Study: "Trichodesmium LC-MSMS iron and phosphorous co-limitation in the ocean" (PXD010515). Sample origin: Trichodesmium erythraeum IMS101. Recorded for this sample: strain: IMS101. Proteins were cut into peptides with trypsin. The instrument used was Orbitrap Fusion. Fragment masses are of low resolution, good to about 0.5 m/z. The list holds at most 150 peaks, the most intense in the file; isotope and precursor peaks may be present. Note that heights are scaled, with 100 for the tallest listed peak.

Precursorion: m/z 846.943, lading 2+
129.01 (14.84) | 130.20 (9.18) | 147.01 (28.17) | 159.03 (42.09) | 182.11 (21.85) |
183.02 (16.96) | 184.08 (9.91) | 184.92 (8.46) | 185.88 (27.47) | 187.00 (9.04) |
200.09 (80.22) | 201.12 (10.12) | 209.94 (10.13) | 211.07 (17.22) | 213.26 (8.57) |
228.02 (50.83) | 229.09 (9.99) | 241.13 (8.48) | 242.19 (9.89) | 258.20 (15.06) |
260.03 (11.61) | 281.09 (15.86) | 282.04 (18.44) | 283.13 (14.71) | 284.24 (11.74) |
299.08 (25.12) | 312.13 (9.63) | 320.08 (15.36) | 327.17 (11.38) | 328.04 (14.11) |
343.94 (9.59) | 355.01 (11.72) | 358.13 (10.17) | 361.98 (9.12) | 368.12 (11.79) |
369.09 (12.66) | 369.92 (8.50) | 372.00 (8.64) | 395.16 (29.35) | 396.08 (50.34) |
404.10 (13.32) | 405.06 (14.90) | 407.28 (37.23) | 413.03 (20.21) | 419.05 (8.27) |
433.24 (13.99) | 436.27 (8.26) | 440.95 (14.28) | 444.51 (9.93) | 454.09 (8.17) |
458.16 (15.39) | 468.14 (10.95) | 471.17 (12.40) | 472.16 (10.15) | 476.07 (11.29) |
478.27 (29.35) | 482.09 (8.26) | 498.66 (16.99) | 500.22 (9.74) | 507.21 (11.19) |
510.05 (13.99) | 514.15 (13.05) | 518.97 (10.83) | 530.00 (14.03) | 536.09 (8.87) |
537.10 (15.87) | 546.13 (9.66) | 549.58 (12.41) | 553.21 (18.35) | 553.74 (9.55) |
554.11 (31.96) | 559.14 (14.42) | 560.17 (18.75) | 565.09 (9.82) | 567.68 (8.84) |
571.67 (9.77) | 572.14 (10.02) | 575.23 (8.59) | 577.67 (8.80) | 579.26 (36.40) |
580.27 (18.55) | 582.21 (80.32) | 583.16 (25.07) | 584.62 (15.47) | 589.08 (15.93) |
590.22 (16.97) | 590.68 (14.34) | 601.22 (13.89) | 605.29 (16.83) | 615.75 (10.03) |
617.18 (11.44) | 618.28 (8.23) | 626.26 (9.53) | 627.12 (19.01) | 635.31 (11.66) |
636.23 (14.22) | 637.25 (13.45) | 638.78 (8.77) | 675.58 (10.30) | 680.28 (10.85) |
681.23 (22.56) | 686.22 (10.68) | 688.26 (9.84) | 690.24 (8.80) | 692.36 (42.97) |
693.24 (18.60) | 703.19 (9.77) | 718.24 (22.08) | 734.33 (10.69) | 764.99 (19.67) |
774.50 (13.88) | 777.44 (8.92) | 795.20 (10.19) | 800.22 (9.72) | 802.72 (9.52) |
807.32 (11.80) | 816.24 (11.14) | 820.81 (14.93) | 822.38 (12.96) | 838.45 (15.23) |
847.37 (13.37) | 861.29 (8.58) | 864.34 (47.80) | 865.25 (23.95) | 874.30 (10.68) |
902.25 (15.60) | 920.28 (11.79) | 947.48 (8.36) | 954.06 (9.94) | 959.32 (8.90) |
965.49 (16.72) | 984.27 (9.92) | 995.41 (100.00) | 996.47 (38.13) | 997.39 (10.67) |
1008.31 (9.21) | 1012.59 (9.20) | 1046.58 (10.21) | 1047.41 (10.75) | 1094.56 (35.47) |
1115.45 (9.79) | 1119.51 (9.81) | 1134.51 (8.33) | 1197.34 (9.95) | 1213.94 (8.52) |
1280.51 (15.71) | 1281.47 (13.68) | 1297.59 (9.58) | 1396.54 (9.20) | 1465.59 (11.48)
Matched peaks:
147.01: y1
260.03: y2
407.28: y3
478.27: y4
579.26: y5
692.36: y6
807.32: y7
864.34: y8
995.41: y9
1094.56: y10
1280.51: y11
1465.59: y13
228.02: b2
299.08: b3
129.01: y1-H2O
209.94: b2-H2O
211.07: b2-NH3
281.09: b3-H2O
282.04: b3-NH3
395.16: b4-H2O
396.08: b4-NH3
582.21: b5-NH3
680.28: b6-H2O
681.23: b6-NH3
200.09: a2
159.03: immonium W
580.27: y5 13C
583.16: b5-NH3 13C
693.24: y6 13C
865.25: y8 13C
996.47: y9 13C
1281.47: y11 13C
Likeliest peptide: QVANWVMGDITAFLK [0.99]
PTMs: none | Bonds covered: 13 of 14 | Protein match: Aspartyl/glutamyl-tRNA(Asn/Gln) amidotransferase subunit B (gatB, Q10XY9) | Position in protein: 359-373 | Taxon: Trichodesmium erythraeum | Precursor neutral mass: 1691.871 Da